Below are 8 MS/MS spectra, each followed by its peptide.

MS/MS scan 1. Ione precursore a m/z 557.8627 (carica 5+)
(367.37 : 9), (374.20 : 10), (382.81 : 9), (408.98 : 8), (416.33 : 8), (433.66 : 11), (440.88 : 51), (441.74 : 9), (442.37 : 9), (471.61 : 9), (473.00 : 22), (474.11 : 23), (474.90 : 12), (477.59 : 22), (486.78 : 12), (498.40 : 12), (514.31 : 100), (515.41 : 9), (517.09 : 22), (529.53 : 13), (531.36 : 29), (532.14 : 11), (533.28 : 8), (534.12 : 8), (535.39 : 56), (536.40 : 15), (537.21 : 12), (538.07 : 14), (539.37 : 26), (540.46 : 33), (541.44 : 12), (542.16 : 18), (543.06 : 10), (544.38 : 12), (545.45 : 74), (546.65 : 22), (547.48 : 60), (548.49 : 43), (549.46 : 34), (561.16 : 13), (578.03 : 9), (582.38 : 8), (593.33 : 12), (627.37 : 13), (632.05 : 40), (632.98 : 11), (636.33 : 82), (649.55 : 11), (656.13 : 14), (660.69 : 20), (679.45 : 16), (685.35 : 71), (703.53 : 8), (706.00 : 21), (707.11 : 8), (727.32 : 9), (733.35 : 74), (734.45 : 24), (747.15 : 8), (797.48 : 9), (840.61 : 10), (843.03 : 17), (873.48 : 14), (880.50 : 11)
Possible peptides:
* TDDVHAKDNTRPGANSPEM[Oxidation]WSEAIK, fairly high
Peaks accounted for: b18^3 = 636.33, y6 = 733.35, b19^3 = 685.35, y5 = 547.48, y7^2 = 440.88, y6 M+1 = 734.45, y7 = 880.50, b16^2 = 840.61

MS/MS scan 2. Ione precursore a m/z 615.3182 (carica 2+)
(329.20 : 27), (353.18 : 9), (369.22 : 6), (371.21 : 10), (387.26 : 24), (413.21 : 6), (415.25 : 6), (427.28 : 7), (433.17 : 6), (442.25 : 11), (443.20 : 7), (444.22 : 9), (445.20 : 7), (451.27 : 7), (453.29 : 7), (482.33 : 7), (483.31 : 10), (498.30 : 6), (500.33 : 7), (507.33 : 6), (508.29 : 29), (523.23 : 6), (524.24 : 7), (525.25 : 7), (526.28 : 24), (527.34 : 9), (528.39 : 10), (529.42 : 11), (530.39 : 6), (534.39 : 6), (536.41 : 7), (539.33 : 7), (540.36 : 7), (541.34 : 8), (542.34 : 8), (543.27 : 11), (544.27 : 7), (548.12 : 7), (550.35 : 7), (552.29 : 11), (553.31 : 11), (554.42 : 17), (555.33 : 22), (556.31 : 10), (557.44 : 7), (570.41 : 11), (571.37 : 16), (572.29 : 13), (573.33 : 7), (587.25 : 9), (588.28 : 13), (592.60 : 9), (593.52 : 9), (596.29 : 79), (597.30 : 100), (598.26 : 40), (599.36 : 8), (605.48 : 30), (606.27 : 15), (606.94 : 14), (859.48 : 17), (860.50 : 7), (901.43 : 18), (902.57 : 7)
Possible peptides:
* [Acetyl]-AASVC[Carbamidomethyl]SGLLGPR, fairly high
Peaks accounted for: y3 = 329.20, y5 = 555.33, b9 = 901.43, y8 = 859.48, y4 = 442.25, y5 M+1 = 556.31, b4 = 371.21, b4-18 = 353.18, y8 M+1 = 860.50, b9 M+1 = 902.57, y10^2 = 523.23

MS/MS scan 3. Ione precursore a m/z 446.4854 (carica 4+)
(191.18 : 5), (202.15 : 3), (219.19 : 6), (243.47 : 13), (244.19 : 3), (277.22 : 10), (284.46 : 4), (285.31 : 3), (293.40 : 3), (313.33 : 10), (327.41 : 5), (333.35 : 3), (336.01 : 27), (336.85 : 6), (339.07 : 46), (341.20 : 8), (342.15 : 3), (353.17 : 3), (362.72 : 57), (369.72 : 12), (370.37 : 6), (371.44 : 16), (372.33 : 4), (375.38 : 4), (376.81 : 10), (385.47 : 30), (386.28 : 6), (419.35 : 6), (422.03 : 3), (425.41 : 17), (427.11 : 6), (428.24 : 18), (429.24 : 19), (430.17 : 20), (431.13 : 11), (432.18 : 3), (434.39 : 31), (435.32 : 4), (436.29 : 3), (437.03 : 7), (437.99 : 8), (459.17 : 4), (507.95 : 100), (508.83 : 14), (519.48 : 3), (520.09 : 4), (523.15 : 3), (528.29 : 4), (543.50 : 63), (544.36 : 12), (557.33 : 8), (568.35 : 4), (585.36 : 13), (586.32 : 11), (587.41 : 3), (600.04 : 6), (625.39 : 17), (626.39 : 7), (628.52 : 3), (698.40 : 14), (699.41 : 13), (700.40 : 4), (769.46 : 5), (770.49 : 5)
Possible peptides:
* NGKDLGLAFEIPPHM[Oxidation]K, high
Peaks accounted for: y8^2 = 507.95, y9^2 = 543.50, y9^3 = 362.72, y8^3 = 339.07, y7^2 = 434.39, b8^2 = 385.47, y5 = 625.39, b7 = 698.40, b6 = 585.36, y6^2 = 369.72, y5^2 = 313.33, y2-17 = 277.22, y5 M+1 = 626.39, y10^2 = 600.04, b8 = 769.46

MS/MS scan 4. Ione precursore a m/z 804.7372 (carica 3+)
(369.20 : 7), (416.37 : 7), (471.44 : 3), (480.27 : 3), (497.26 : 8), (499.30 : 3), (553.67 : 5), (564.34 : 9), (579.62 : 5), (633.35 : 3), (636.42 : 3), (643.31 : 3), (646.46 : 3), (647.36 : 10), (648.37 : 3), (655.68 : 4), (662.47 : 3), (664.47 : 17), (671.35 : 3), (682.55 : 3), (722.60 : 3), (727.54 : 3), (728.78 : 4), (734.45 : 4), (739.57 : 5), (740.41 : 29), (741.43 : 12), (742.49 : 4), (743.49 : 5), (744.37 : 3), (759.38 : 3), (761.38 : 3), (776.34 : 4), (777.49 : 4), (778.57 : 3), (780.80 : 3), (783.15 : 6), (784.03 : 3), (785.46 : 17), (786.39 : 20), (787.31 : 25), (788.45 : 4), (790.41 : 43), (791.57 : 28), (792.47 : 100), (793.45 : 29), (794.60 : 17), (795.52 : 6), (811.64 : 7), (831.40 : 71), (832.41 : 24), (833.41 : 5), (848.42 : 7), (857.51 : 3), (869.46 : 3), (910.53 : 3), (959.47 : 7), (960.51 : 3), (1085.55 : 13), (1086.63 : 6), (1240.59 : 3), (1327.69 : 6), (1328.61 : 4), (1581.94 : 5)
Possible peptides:
* EVPPQLQPPVPEAAQPSPSAGC[Carbamidomethyl]R, fairly high
Peaks accounted for: b7 = 792.47, y8 = 831.40, b7 M+1 = 793.45, y8 M+1 = 832.41, y13^2 or b6 = 664.47, b10 = 1085.55, y6 = 647.36, y8^2 = 416.37, y9 = 959.47, y13 = 1327.69, b10 M+1 = 1086.63, b15 = 1581.94, y7 = 734.45, y13 M+1 = 1328.61, y9 M+1 = 960.51, y9^2 = 480.27, y6 M+1 = 648.37, b14^2 = 727.54, a6 = 636.42, b6-18 = 646.46

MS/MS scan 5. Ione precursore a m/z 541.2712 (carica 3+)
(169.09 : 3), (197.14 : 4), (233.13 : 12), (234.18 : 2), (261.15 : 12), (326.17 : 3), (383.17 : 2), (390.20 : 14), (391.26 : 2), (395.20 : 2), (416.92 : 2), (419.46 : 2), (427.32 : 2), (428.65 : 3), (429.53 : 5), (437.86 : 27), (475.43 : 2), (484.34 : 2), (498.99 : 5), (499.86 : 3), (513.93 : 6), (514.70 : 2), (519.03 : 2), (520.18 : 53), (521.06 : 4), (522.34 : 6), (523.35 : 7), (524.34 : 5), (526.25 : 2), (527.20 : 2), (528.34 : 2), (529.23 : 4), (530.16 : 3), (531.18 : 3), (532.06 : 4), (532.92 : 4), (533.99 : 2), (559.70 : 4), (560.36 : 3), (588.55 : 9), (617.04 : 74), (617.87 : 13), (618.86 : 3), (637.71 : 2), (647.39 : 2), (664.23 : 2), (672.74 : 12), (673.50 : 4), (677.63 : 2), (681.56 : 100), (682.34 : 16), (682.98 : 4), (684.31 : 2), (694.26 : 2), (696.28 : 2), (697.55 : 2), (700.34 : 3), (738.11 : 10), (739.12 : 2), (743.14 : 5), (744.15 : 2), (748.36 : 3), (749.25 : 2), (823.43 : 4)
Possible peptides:
* M[Oxidation]LEGGEDPLYVARR, high
Peaks accounted for: y12^2 = 681.56, y11^2 = 617.04, y7^2 = 437.86, b3 = 390.20, a2 = 233.13, y12-18^2 or y12-17^2 = 672.74, b2 = 261.15, y13^2 = 738.11, y10^2 = 588.55, b7 = 748.36, b3 M+1 = 391.26

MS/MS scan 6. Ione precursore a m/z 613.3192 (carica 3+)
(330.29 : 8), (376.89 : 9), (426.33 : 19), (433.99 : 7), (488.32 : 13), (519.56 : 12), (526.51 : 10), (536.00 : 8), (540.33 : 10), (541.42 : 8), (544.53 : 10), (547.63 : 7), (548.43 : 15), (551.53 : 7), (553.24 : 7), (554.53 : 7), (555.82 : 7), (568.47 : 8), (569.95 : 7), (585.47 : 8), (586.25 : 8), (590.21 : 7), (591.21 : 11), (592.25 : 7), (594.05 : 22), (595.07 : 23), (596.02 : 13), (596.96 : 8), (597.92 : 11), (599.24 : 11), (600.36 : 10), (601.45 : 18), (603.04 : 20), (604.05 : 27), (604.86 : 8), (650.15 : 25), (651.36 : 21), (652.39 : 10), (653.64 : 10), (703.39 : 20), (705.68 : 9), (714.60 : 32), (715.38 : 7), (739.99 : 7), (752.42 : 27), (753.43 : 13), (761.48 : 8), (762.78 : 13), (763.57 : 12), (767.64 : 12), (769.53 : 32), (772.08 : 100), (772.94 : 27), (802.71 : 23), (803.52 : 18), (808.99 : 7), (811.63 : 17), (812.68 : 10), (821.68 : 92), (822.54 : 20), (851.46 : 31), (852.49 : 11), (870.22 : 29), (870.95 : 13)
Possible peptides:
* VPVDEFDGKVTYGQKR, high
Peaks accounted for: y13^2 = 772.08, y14^2 = 821.68, y12^2 = 714.60, y7 = 851.46, y15^2 = 870.22, y6 = 752.42, y11^2 = 650.15, y6 M+1 = 753.43, y4 = 488.32, y7 M+1 = 852.49, b5 = 540.33, y6^2 = 376.89

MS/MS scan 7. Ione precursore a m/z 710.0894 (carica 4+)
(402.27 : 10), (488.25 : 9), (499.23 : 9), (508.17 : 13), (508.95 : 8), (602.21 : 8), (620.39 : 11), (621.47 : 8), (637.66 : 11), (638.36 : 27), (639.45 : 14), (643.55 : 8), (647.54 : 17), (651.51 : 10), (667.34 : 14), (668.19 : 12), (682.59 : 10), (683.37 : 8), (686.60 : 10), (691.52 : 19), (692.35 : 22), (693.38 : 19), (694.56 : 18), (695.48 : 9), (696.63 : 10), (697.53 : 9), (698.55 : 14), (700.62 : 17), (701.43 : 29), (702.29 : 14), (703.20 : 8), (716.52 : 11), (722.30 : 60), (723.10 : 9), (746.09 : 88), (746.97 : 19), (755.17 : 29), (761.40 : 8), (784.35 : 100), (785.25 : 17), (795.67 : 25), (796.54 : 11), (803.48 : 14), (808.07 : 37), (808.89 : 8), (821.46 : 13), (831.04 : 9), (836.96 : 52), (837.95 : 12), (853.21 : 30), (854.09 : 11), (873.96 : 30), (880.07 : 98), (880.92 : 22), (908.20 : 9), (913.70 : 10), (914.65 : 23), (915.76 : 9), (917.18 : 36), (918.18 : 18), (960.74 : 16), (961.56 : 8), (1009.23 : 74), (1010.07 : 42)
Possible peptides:
* VTESASVM[Oxidation]PSQDVSGSEDTFPNKRPR, high
Peaks accounted for: y21^3 = 784.35, y24^3 = 880.07, y13^2 = 746.09, y18^2 = 1009.23, y19^3 = 722.30, y23^3 = 836.96, y22^3 = 808.07, y16^2 = 917.18, y15^2 = 853.21, y14^2 = 795.67, y7 = 914.65, y17^2 = 960.74, b8 = 821.46, y7 M+1 = 915.76, b5 = 488.25

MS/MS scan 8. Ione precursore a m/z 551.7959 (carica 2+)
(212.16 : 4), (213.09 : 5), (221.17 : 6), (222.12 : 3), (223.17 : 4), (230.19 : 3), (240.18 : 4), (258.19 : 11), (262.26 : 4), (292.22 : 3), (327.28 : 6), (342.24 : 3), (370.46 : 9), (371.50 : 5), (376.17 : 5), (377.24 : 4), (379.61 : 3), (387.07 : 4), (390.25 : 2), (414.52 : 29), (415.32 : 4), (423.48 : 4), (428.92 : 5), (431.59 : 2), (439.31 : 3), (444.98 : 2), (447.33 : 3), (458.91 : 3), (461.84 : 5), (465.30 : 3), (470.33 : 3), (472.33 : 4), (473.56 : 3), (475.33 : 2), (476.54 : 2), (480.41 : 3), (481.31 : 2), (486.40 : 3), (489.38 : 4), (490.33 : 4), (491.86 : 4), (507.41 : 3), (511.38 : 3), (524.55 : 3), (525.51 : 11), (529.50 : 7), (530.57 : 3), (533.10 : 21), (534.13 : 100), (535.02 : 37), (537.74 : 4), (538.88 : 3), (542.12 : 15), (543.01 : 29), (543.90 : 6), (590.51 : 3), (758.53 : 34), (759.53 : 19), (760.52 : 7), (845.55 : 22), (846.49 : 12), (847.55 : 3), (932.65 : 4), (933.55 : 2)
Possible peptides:
* AADLKDLNSR, high
Peaks accounted for: precursor-18^2 = 543.01, y7-18^2 = 414.52, y7 = 845.55, y7 M+1 = 846.49, b3 = 258.19, y3 = 376.17, b3-18 = 240.18, y2 = 262.26, y4 = 489.38, a3 = 230.19

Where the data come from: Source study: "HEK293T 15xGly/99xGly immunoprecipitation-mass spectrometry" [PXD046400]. The sample was prepared from Homo sapiens. Conditions of this sample: strain: HEK293T; material: cells; extract: anti-HA immunoprecipitate. The peptides result from digestion with trypsin. The spectra come from LTQ Orbitrap Elite, and fragmentation was by CID. Fragment tolerance: 0.5 m/z.